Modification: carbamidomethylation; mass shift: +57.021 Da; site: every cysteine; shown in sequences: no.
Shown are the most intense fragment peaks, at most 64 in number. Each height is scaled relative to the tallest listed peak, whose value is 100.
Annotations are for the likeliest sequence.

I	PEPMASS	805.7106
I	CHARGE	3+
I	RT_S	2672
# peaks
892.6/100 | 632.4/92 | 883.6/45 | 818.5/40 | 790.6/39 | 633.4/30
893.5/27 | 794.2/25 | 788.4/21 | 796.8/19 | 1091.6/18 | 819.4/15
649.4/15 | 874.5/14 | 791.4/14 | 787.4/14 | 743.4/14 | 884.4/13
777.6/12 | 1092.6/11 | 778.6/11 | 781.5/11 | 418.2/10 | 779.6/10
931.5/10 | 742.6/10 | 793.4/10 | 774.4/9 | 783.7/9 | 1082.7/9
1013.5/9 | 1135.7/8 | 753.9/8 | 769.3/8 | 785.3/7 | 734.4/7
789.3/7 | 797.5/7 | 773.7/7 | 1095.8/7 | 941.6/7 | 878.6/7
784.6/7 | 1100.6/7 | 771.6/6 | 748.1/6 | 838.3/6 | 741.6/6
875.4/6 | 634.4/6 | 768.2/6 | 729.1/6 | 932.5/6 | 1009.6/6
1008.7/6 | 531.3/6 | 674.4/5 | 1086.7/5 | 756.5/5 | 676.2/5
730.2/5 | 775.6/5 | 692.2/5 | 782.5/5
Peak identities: {"632.4": "y6", "633.4": "y6 isotope", "771.6": "y13 2+", "790.6": "b14-H2O 2+", "818.5": "y7", "819.4": "y7 isotope", "874.5": "b8", "875.4": "b8 isotope", "883.6": "b15-H2O 2+", "892.6": "b15 2+", "931.5": "y8", "932.5": "y8 isotope", "1082.7": "b19-H2O 2+", "1091.6": "y9 or b19 2+"}
Leading candidate: RISDDDTATSDFCLWPSTLSK
Conf.: 90%
PTMs: only the fixed ones
Formula: C103H159N27O38S
Calculated mass: 2414.1060 Da
Cleavages seen: 4 of 20
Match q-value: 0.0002
Observed mass: 2414.110 Da
Order not fixed by the main ion series: R1-A8, T9-C13, P16-K21

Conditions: Experimental condition: run type: standard; material: synthetic tryptic peptide pool. The spectra come from Orbitrap Fusion ETD, and fragmentation was by CID. The fragment scans are low resolution (about ±0.5 m/z). Material: synthetic peptides.